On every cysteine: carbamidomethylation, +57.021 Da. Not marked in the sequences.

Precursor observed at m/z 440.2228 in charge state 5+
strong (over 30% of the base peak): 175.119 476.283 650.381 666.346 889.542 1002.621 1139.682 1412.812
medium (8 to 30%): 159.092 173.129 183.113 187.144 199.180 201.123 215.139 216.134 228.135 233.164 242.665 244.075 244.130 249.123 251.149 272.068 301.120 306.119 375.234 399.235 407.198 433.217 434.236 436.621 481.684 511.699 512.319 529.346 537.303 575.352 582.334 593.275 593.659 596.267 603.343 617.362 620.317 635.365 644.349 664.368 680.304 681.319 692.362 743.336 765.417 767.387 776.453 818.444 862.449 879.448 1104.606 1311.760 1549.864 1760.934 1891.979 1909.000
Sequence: QCMNNHTATHILNFALRR
Assignment confidence: very strong
Calculated monoisotopic mass: 2196.0793 Da
Precursor error: -0.8 ppm
Share of listed intensity explained: 36%
Backbone bonds with an ion: 9 of 17
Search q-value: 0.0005
Protein match: Alanine--tRNA ligase (NEMVEDRAFT_v1g189992, A7SHU9)
Protein positions: 596-613
Protein's organism: Nematostella vectensis
Measured neutral mass: 2196.078 Da
Order taken from the database: Q1-C2, M3-N5, A8-T9, N13-R17
Peak annotations: 175.119: y1+ +R, 776.453: y6+, 889.542: y7+ +L, 1002.621: y8+ +I, 1139.682: y9+ +H, 1311.760: y11+ +AT, 1412.812: y12+ +T, 1549.864: y13+ +H, 1909.000: y16+ +MNN, 1760.934: y15-NH3+, 1891.979: y16-NH3+, 272.068: b2-NH3+, 436.621: precursor-H2O^5

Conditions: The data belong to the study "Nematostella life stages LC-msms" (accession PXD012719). In terms of species, the sample is from Nematostella vectensis. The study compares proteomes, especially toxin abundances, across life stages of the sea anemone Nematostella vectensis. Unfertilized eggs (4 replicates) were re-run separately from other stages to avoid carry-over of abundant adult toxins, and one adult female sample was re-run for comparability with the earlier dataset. The digest was prepared with trypsin. These spectra were measured on Q Exactive. Fragment m/z values are singly charged equivalents where a charge could be assigned, and as recorded otherwise.